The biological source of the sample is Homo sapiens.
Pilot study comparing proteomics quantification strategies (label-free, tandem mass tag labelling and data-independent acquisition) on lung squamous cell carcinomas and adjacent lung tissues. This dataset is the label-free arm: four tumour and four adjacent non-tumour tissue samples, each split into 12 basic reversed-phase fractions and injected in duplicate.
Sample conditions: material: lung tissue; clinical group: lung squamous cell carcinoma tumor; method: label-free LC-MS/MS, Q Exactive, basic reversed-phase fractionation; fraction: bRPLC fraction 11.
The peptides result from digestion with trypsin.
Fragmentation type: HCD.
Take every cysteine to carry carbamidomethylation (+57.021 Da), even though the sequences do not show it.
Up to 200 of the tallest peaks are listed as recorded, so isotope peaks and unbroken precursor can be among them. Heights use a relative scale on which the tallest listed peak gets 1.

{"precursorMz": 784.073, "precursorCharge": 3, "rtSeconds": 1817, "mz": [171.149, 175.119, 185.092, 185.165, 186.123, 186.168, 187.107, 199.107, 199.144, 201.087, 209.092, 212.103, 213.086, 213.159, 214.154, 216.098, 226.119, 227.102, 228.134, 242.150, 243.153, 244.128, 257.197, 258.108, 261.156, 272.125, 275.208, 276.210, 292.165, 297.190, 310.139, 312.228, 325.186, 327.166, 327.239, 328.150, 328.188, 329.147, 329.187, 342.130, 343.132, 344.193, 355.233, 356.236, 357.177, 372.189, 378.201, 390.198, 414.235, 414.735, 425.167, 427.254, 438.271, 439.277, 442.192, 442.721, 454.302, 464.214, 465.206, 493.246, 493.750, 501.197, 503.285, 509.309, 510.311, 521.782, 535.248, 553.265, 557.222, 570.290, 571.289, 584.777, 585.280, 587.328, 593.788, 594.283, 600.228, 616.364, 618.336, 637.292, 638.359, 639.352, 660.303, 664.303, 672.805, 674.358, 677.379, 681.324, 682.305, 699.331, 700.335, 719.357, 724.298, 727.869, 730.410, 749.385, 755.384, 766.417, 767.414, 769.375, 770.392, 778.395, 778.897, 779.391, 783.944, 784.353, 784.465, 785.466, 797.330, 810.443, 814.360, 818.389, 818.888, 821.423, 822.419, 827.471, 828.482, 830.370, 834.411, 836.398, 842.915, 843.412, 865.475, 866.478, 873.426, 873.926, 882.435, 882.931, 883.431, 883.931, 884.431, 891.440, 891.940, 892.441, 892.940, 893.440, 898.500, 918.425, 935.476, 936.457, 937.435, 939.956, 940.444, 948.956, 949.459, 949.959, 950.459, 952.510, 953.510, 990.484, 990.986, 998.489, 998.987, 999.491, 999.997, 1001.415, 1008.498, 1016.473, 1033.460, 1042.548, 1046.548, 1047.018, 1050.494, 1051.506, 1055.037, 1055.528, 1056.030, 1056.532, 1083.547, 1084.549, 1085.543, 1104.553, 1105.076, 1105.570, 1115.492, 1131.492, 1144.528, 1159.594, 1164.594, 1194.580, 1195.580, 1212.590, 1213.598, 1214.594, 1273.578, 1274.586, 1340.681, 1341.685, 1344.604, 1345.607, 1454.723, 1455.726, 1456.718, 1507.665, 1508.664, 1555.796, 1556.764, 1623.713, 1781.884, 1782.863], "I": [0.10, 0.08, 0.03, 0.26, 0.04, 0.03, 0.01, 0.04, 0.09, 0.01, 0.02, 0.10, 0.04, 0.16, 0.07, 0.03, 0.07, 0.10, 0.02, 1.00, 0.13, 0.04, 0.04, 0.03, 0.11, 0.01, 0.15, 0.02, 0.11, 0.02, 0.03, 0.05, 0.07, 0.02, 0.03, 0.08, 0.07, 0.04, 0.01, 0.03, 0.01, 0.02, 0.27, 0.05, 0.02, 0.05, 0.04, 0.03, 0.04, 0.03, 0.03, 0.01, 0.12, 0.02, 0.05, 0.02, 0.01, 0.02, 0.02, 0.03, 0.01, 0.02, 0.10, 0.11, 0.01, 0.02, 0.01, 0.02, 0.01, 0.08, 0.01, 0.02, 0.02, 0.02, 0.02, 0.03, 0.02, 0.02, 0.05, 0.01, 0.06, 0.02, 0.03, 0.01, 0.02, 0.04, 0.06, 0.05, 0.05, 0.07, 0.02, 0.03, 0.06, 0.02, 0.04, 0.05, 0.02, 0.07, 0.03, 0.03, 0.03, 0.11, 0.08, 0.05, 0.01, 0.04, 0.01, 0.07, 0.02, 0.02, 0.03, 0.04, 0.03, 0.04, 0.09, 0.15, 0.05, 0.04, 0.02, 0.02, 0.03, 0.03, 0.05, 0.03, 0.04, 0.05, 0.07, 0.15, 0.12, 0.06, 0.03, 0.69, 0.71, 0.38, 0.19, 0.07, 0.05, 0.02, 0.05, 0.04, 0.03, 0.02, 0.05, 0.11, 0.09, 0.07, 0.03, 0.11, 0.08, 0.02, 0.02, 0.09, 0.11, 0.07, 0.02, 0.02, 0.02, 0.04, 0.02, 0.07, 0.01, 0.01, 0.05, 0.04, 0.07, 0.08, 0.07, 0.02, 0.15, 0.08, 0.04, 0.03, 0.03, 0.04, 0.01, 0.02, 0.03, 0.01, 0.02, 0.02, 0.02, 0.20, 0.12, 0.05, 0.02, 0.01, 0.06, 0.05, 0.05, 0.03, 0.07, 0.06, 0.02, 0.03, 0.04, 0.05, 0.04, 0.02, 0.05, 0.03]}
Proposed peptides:
* (carb)-VVIVDPETNKEMSVQEAYKK, probability 99%
Molecular formula: C102H168N26O35S | Monoisotopic mass: 2349.1886 Da | Share of listed intensity explained: 70% | Backbone bonds with an ion: 18 of 19 | Species: Homo sapiens | Precursor neutral mass: 2349.197 Da
Assigned peaks:
internal-DP-CO	185.092
internal-VI-CO	185.165
internal-VI-CO 13C	186.168
internal-SV	187.107
internal-PE-CO	199.107
internal-EA	201.087
internal-PE-H2O	209.092
internal-DP	213.086
internal-VI	213.159
a2	214.154
internal-TN	216.098
internal-PE	227.102
internal-VQ	228.134
b2	242.150
b2 13C	243.153
y2-H2O	257.197
internal-QE	258.108
y2	275.208
y2 13C	276.210
internal-YK	292.165
internal-PET-H2O	310.139
internal-VIV	312.228
a3	327.239
internal-PET	328.150
internal-IVD	328.188
internal-QEA	329.147
internal-DPE	342.130
internal-DPE 13C	343.132
internal-TNK	344.193
b3	355.233
b3 13C	356.236
internal-VQE	357.177
internal-NKE	372.189
internal-VIVD	427.254
y3	438.271
y3 13C	439.277
internal-PETN	442.192
b4	454.302
y4	509.309
y4 13C	510.311
internal-PETNK	570.290
internal-PETNK 13C	571.289
y5	638.359
internal-PETNKE	699.331
internal-PETNKE 13C	700.335
y12-NH3++	719.357
y12++	727.869
y6-NH3	749.385
y6	766.417
y6 13C	767.414
y13-H2O++	769.375
y13++	778.395
y13++ 13C	778.897
y14-NH3++	834.411
y14++	842.915
y14++ 13C	843.412
y7	865.475
y7 13C	866.478
y15-H2O++	882.435
y15-NH3++	882.931
y15-NH3++ 13C	883.431
y15-NH3++ 13C2	883.931
y15-NH3++ 13C3	884.431
y15++	891.440
y15++ 13C	891.940
y15++ 13C2	892.441
y15++ 13C3	892.940
y8-NH3	935.476
y16-H2O++	939.956
y16-NH3++	940.444
y16++	948.956
y16++ 13C	949.459
y16++ 13C2	949.959
y16++ 13C3	950.459
y8	952.510
y8 13C	953.510
y17++	998.489
y17++ 13C	998.987
y17++ 13C2	999.491
y17++ 13C3	999.997
y18++	1055.037
y9	1083.547
y9 13C	1084.549
y9 13C2	1085.543
y19++	1104.553
y10-H2O	1194.580
y10-NH3	1195.580
y10	1212.590
y10 13C	1213.598
y10 13C2	1214.594
y11	1340.681
y11 13C	1341.685
y12	1454.723
y12 13C	1455.726
y12 13C2	1456.718
y13	1555.796
y15	1781.884